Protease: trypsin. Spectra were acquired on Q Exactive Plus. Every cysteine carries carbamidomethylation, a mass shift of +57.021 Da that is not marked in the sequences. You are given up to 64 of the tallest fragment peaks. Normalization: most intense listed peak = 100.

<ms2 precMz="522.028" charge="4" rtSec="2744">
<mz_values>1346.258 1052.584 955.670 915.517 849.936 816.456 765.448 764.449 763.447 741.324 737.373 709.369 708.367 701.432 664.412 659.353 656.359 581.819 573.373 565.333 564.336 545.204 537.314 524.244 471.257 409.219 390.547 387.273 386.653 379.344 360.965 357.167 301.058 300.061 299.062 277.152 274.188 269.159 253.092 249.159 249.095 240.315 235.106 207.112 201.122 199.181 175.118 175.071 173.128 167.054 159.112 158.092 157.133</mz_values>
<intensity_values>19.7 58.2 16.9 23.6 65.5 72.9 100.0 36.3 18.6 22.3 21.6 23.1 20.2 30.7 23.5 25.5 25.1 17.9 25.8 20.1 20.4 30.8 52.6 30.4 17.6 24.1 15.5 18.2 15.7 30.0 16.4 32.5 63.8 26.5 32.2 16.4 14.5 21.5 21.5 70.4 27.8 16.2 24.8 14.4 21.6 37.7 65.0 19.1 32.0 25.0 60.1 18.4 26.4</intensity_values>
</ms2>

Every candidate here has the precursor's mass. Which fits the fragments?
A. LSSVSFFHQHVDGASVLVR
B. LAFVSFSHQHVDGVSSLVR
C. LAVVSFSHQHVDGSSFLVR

A

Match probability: 99%
Explained peaks: 816.456 is y8, 849.936 is y15++, 175.118 is y1, 1052.584 is y10, 173.128 is a2, 701.432 is y7, 573.373 is y5, 659.353 is y12++, 915.517 is y9, 201.122 is b2, 158.092 is y1-NH3, 387.273 is y3, 581.819 is y11-H2O++, 274.188 is y2